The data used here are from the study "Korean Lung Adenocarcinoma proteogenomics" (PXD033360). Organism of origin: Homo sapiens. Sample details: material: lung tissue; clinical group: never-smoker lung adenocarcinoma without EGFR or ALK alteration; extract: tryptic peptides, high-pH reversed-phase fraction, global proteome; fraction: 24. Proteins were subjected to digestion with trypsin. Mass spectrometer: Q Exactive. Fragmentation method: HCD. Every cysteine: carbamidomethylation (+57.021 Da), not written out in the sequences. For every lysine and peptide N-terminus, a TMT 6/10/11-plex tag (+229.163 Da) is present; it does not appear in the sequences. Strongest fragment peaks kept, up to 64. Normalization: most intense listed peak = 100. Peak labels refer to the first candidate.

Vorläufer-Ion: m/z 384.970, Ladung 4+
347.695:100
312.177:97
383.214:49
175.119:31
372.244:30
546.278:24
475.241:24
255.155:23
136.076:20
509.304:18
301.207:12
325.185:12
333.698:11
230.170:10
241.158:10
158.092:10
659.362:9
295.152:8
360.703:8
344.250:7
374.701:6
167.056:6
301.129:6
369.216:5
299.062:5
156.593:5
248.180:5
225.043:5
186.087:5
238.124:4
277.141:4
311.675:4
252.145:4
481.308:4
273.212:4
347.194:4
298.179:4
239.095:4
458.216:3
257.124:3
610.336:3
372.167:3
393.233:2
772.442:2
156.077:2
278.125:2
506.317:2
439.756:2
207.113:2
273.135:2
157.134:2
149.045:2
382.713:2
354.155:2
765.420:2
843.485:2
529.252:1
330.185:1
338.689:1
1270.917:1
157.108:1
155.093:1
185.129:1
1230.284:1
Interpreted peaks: b5++ at 347.70; y2+ at 312.18; b6++ at 383.21; y1+ at 175.12; b2+ at 372.24; y4+ at 546.28; y3+ at 475.24; b3++ at 255.16; Imm-Y at 136.08; b3+ at 509.30; b1+ at 301.21; whole tag at 230.17; y1-NH3+ at 158.09; y5+ at 659.36; y2-NH3+ at 295.15; a2+ at 344.25; b6-NH3++ at 374.70; int(YH) at 301.13; y2++ at 156.59; int(NA) at 186.09; y3++ at 238.12; a3+ at 481.31; a1+ at 273.21; y3-NH3+ at 458.22; int(NAA) at 257.12; int(AYH) at 372.17; y6+ at 772.44; b7++ at 439.76; int(YH-CO) at 273.14; int(AL-CO) at 157.13; b6+ at 765.42; y7+ at 843.49; y4-NH3+ at 529.25; y5++ at 330.19; b5-H2O++ at 338.69; y1-H2O+ at 157.11; int(AL) at 185.13
Interpretation: AAHNAALLAYHR, 99%
Modified residues: only the fixed ones | Calculated mass: 1535.8524 Da | Explained intensity: 83% | Cleavages seen: 10 of 11 | Organism: Homo sapiens | Neutral mass: 1535.851 Da | Residues the ladder does not order: N4-A5